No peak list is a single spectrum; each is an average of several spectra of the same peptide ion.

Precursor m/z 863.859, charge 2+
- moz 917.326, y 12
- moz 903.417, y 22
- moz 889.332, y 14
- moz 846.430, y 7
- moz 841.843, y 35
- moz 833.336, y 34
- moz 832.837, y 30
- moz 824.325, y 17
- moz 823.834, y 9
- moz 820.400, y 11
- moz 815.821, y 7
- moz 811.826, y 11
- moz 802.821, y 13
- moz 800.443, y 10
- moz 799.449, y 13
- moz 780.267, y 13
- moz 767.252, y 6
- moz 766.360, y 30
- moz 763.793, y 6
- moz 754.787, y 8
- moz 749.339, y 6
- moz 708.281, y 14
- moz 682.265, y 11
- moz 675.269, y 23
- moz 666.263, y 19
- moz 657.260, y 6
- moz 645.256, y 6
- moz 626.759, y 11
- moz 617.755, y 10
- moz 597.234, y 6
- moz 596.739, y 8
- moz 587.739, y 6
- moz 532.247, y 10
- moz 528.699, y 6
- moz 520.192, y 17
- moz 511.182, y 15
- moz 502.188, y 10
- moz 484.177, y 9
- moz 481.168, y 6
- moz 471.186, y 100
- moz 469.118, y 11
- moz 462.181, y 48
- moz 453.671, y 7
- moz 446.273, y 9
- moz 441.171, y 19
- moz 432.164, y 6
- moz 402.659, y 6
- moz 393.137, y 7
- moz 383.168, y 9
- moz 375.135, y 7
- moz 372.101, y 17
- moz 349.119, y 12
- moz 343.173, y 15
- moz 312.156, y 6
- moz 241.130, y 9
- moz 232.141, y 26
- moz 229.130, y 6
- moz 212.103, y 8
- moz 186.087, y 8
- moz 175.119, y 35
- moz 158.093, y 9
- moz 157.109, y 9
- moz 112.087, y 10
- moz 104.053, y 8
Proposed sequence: GTAMNPVDHPHGGGEGR and a potassium ion in place of a proton (+37.956 Da), position not fixed by the fragments, probability 0.90
Taxon: Escherichia coli
Annotation:
* 104.053 = M immonium
* 112.087 = R-17 immonium
* 157.109 = y1-18
* 158.093 = y1-17
* 175.119 = y1
* 212.103 = b3-18
* 232.141 = y2
* 343.173 = y3-18
* 520.192 = y10-17^2
* 528.699 = y10^2
* 532.247 = y6
* 749.339 = y8-17
* 766.360 = y8
* 903.417 = y9

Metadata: Sampled organism(s): Escherichia coli. Fragmentation: HCD.